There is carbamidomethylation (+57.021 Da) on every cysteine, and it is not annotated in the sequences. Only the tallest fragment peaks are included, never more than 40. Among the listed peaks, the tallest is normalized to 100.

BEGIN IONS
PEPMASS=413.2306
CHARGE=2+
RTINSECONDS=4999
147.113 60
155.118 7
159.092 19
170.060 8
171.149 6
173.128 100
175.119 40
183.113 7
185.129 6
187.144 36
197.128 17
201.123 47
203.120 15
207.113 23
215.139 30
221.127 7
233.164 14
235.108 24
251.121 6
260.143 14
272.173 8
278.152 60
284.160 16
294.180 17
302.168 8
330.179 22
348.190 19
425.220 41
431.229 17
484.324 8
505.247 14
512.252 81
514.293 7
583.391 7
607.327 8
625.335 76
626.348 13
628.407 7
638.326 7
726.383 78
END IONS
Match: VTISFMK
Conf.: very high
Mods: none; Chemical formula: C38H64N8O10S; Monoisotopic mass: 824.4466 Da; Intensity explained: 77%; Residues whose order the peaks leave open: none
Assignments: y1+ = 147.113, a2+ = 173.128, b2-H2O+ = 183.113, int(TI-CO) = 187.144, int(TI-H2O) = 197.128, b2+ = 201.123, int(SF-CO) = 207.113, int(TI) = 215.139, int(SF) = 235.108, y2-H2O+ = 260.143, y2+ = 278.152, int(TIS-H2O) = 284.160, int(TIS) = 302.168, int(ISF-H2O) = 330.179, int(ISF) = 348.190, y3+ = 425.220, y4+ = 512.252, y5-H2O+ = 607.327, y5+ = 625.335, y6+ = 726.383

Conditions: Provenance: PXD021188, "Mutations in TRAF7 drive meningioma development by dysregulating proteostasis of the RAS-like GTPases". Organism: Homo sapiens. Tryptic digests of meningeal cells; about 3 µg peptides on an Ultimate 3000 RSLCnano with in-house C18 column and 140 min gradient, coupled to a Q Exactive HF; data-dependent top-16 acquisition, positive mode, HCD. Cleaved with trypsin. Recorded on Q Exactive HF.